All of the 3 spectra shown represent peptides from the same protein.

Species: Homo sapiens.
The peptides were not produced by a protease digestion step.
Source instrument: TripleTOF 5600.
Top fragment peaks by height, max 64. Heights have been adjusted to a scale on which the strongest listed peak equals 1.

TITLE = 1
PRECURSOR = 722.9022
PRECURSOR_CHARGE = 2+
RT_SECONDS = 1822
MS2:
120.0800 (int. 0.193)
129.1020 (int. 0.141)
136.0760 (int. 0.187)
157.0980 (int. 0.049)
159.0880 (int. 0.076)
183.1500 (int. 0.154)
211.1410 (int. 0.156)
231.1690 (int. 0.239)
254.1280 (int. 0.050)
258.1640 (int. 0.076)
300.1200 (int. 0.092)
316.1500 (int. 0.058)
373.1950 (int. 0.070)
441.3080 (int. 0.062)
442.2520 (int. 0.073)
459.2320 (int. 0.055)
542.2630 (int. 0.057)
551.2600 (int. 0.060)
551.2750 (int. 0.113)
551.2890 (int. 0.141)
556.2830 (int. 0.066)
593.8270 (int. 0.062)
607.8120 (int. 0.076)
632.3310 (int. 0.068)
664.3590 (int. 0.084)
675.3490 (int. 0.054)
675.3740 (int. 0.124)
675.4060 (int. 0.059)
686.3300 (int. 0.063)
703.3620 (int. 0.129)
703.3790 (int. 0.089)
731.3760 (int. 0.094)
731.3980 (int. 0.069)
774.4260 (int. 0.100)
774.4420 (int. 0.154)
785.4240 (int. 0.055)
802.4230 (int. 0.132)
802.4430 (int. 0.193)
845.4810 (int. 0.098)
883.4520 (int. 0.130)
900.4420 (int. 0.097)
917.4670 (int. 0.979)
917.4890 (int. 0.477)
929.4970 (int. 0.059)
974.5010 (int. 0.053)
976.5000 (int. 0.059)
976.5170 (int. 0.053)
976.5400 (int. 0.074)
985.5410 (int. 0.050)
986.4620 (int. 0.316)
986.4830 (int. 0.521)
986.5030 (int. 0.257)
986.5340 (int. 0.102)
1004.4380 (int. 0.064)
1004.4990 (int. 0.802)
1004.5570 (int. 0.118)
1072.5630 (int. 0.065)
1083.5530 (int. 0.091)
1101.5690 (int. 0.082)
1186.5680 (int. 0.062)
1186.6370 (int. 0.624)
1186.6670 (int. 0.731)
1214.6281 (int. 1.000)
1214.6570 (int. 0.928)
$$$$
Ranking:
- WVRNFVDSPIIV (99%)
Assigned peaks:
* 120.0800 = F immonium
* 159.0880 = a(1)
* 183.1500 = PI-CO internal
* 211.1410 = PI internal
* 231.1690 = y(2)
* 258.1640 = a(2)
* 300.1200 = DSP internal
* 441.3080 = y(4)
* 442.2520 = b(3)
* 459.2320 = b(7)++
* 542.2630 = b(9)-H2O++
* 551.2750 = b(9)++
* 556.2830 = b(4)
* 607.8120 = b(10)++
* 664.3590 = b(11)++
* 675.3740 = a(5)
* 686.3300 = b(5)-NH3
* 703.3620 = b(5)
* 774.4420 = a(6)
* 785.4240 = b(6)-NH3
* 802.4430 = b(6)
* 900.4420 = b(7)-NH3
* 917.4670 = b(7)
* 976.5000 = a(8)
* 985.5410 = y(9)-H2O
* 986.4830 = b(8)-H2O
* 986.5340 = y(9)-NH3
* 1004.4990 = b(8)
* 1083.5530 = b(9)-H2O
* 1101.5690 = b(9)
* 1186.6370 = a(10)
* 1214.6281 = b(10)

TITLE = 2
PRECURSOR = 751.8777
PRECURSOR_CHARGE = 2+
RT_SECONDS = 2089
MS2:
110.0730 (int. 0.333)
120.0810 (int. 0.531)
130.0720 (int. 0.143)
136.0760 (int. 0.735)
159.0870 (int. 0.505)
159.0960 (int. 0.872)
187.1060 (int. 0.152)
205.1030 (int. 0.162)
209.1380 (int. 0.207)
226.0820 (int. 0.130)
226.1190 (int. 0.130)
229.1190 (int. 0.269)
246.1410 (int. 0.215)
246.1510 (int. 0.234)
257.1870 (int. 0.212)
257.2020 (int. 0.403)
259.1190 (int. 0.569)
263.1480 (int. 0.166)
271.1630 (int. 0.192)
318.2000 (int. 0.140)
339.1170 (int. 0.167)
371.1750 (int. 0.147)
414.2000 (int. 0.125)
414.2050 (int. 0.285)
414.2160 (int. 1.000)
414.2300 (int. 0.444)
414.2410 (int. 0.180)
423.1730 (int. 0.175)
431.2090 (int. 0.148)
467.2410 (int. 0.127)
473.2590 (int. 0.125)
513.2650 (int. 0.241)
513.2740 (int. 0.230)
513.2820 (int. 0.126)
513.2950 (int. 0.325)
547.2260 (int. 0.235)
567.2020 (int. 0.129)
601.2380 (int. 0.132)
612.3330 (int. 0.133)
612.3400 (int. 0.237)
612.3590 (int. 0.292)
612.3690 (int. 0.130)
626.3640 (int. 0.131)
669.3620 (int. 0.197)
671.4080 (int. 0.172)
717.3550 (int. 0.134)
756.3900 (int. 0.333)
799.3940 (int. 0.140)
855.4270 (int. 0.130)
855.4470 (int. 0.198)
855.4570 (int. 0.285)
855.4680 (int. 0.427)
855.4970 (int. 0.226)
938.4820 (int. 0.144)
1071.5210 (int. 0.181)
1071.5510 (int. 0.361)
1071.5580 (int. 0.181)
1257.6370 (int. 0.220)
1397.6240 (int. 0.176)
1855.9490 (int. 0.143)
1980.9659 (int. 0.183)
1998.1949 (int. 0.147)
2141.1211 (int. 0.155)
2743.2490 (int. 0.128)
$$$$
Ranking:
- LYHVVGWTDWNL (99%)
Assigned peaks:
* 110.0730 = H immonium
* 136.0760 = Y immonium
* 229.1190 = y(2)-NH3
* 246.1410 = y(2)
* 414.2160 = b(3)
* 513.2820 = b(4)
* 612.3590 = b(5)
* 669.3620 = b(6)
* 855.4470 = b(7)
* 938.4820 = b(8)-H2O
* 1071.5210 = b(9)
* 1257.6370 = b(10)

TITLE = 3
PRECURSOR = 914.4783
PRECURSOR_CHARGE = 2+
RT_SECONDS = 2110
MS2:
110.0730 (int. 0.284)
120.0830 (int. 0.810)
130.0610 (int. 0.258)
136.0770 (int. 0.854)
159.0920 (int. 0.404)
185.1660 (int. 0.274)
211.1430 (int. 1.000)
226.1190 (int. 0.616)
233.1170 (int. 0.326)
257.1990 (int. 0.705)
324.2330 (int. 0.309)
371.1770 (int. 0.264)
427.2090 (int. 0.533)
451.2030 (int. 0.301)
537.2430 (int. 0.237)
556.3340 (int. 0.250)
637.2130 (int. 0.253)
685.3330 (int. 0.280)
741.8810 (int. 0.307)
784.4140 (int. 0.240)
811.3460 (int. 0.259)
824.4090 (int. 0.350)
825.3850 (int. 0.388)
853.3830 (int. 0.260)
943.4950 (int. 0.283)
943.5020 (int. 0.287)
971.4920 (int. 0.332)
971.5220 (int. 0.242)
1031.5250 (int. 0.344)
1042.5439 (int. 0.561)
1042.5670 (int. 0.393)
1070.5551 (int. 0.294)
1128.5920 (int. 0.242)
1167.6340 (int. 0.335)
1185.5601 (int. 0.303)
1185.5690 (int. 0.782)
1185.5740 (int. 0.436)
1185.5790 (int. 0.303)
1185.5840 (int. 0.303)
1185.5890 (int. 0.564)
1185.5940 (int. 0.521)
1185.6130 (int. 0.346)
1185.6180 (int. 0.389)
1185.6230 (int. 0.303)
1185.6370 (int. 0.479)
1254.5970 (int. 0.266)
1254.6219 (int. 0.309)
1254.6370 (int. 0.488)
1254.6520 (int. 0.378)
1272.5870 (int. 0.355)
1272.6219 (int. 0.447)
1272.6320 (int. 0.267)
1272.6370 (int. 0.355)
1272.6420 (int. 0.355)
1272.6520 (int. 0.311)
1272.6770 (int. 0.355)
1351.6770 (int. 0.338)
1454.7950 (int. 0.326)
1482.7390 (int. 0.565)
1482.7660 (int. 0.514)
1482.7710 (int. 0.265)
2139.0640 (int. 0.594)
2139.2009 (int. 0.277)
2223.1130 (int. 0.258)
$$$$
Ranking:
- GPNWVRNFVDSPIIVD (99%)
Assigned peaks:
* 120.0830 = F immonium
* 159.0920 = W immonium
* 233.1170 = y(2)
* 324.2330 = PII internal
* 537.2430 = b(5)-NH3
* 556.3340 = y(5)
* 685.3330 = b(12)++
* 741.8810 = b(13)++
* 824.4090 = b(7)
* 943.4950 = a(8)
* 971.4920 = b(8)
* 1042.5670 = a(9)
* 1070.5551 = b(9)
* 1185.5790 = b(10)
* 1254.5970 = b(11)-H2O
* 1272.6219 = b(11)
* 1351.6770 = b(12)-H2O
* 1482.7390 = b(13)

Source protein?
Lysosomal acid glucosylceramidase (GBA1, P04062).

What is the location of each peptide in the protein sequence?
LYHVVGWTDWNL (411-422), GPNWVRNFVDSPIIVD (429-444), WVRNFVDSPIIV (432-443).

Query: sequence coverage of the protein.
5%, that is 28 of 536 residues.